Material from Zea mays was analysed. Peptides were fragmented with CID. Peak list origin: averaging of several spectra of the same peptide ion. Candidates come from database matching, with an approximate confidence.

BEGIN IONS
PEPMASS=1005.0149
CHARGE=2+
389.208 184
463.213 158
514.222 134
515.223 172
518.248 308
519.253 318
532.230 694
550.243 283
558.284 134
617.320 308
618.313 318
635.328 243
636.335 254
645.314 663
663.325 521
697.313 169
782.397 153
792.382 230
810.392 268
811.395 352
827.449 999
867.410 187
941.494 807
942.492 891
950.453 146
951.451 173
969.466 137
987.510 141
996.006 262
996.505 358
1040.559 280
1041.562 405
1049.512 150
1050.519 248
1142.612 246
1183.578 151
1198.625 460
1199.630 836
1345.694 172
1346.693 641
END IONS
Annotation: 389.208 [y3 +DVR] | 518.248 [y4 +E] | 617.320 [y5 +V] | 827.449 [y7 +PI] | 942.492 [y8 +N(+0.98)] | 1041.562 [y9 +V] | 1142.612 [y10 +T] | 1199.630 [y11 +G] | 1346.693 [y12 +F] | 463.213 [b4] | 550.243 [b5 +S] | 663.325 [b6 +I] | 810.392 [b7 +F] | 867.410 [b8 +G] | 532.230 [b5-H2O] | 645.314 [b6-H2O] | 792.382 [b7-H2O] | 950.453 [b9-H2O] | 1049.512 [b10-H2O] | 635.328 [a6] | 782.397 [a7] | 996.006 [precursor-H2O²⁺] | 996.505 [precursor-NH3²⁺] | 951.451 [b9-H2O isotope]
Best match: IDFSSIFGTVN(+0.98)PIVEDVR, probability 99%
Matched intensity: 69%
Bond coverage: 11 of 17
Order not fixed by the main ion series: I1-S4, P12-I13, D16-R18